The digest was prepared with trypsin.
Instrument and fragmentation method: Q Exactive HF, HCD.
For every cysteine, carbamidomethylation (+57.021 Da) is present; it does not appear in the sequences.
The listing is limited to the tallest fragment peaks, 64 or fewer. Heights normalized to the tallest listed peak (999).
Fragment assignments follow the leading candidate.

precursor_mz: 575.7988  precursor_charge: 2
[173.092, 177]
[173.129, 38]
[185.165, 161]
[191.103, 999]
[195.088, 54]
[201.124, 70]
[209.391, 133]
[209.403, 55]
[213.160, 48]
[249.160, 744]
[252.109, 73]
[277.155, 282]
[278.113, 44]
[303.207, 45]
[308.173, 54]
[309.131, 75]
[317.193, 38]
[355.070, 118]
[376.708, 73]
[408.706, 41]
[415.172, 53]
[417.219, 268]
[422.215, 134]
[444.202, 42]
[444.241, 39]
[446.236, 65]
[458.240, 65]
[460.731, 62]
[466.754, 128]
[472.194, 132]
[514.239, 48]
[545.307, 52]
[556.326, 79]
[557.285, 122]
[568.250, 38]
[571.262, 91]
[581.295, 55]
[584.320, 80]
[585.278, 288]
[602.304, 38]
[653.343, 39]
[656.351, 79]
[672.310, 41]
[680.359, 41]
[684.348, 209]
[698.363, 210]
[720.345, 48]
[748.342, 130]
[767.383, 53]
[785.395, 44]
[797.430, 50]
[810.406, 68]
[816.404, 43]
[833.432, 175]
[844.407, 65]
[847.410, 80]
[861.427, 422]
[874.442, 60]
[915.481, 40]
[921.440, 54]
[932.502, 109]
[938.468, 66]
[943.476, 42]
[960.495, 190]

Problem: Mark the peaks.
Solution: 191.103: y2; 249.160: a2; 861.427: b7; 277.155: b2; 698.363: b6; 960.495: b8; 173.092: y2-H2O; 833.432: a7; 422.215: b7-H2O 2+; 472.194: internal GHNY; 932.502: a8; 584.320: b5; 556.326: a5; 309.131: internal GHN; 252.109: internal HN; 201.124: internal VT; 844.407: b7-NH3; 874.442: y8; 308.173: internal LGH; 195.088: internal GH; 415.172: internal HNY; 514.239: internal HNYV; 278.113: internal NY; 943.476: b8-NH3; 680.359: b6-H2O; 173.129: internal VT-CO

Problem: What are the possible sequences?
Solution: LYLGHNYVTA (98%)

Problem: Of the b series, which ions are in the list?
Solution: b2, b5, b6, b7 and b8.